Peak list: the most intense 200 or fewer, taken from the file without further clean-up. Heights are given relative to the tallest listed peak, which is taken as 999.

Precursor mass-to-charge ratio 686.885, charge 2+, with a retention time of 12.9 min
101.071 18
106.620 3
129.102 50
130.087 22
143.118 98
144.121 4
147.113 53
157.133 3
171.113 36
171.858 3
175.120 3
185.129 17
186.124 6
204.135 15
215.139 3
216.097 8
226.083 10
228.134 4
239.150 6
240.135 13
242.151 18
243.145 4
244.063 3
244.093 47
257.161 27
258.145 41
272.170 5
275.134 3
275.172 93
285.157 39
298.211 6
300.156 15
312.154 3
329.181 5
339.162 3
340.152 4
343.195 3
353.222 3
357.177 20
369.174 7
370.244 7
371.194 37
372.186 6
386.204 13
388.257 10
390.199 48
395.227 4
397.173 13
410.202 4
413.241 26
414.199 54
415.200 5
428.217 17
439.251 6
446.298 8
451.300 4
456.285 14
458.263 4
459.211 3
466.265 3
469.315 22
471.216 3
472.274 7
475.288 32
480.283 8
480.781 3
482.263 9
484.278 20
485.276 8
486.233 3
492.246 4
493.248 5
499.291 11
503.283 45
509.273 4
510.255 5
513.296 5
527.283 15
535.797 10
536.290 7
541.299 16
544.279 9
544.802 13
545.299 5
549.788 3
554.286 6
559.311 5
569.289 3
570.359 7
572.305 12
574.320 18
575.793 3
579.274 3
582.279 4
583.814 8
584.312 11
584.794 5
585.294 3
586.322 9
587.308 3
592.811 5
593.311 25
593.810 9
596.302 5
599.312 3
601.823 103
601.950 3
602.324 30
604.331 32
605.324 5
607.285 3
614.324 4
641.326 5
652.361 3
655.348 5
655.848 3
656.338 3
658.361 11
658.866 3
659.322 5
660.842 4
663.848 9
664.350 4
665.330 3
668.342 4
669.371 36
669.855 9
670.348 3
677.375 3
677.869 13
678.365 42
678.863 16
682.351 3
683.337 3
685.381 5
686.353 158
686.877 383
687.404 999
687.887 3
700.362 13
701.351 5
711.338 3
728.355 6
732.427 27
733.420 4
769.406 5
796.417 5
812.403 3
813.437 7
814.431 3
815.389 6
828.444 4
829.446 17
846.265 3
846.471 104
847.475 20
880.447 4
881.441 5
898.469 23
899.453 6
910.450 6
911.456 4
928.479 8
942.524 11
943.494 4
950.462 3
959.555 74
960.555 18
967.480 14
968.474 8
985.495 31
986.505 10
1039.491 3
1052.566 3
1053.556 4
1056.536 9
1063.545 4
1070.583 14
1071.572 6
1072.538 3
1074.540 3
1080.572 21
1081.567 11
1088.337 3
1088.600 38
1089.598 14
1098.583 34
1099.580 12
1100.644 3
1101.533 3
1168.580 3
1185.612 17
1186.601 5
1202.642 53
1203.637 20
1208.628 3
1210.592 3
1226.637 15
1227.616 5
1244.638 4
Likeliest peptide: GINEINKESIQK
Match probability: 90%
Mods: none
Molecular formula: C58H101N17O21
Backbone bonds with an ion: 11 of 11
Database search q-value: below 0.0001
Organism: Methanococcus maripaludis
Precursor neutral mass: 1371.755 Da
Matched peaks: 101.071 imm(Q); 129.102 y1-H2O; 130.087 y1-NH3; 143.118 a2; 144.121 a2 M+1; 147.113 y1; 171.113 b2; 216.097 internal-NE-CO; 226.083 internal-NE-H2O; 228.134 internal-IN; 242.151 internal-IQ; 243.145 internal-NK; 244.093 internal-NE; 257.161 a3; 258.145 y2-NH3; 275.172 y2; 285.157 b3; 329.181 internal-SIQ; 357.177 internal-INE; 370.244 y3-H2O; 372.186 internal-NKE; 386.204 a4; 388.257 y3; 397.173 b4-NH3; 414.199 b4; 415.200 b4 M+1; 458.263 y4-NH3; 475.288 y4; 480.283 y8++; 480.781 y8++ M+1; 485.276 internal-EINK; 493.248 b9++; 499.291 a5; 509.273 b5-H2O; 510.255 b5-NH3; 527.283 b5; 535.797 y9-H2O++; 536.290 y9-NH3++; 544.802 y9++; 545.299 y9++ M+1; 586.322 y5-H2O; 587.308 y5-NH3; 593.311 y10-NH3++; 593.810 y10-NH3++ M+1; 601.823 y10++; 602.324 y10++ M+1; 604.331 y5; 641.326 b6; 658.361 y11++; 658.866 y11++ M+1; 677.869 prec-H2O++; 678.365 prec-NH3++; 678.863 prec-NH3++ M+1; 686.877 prec++; 732.427 y6; 829.446 y7-NH3; 846.471 y7; 847.475 y7 M+1; 880.447 b8-H2O; 881.441 b8-NH3; 898.469 b8; 942.524 y8-NH3; 959.555 y8; 960.555 y8 M+1; 967.480 b9-H2O; 985.495 b9; 986.505 b9 M+1; 1070.583 y9-H2O; 1071.572 y9-NH3; 1080.572 b10-H2O; 1081.567 b10-H2O M+1; 1088.600 y9; 1089.598 y9 M+1; 1098.583 b10; 1099.580 b10 M+1; 1185.612 y10-NH3; 1202.642 y10; 1203.637 y10 M+1; 1208.628 b11-H2O; 1226.637 b11

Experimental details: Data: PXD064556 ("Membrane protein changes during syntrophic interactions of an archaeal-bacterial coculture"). The study covers Nitratidesulfovibrio vulgaris str. Hildenborough and Methanococcus maripaludis S2. Experimental condition: treatment: monoculture; material: whole cells; medium: CCMA medium, anaerobic, 37 °C; time: stationary phase. Proteolysis was carried out with trypsin. Precursors were fragmented using HCD; instrument: Orbitrap Exploris 480.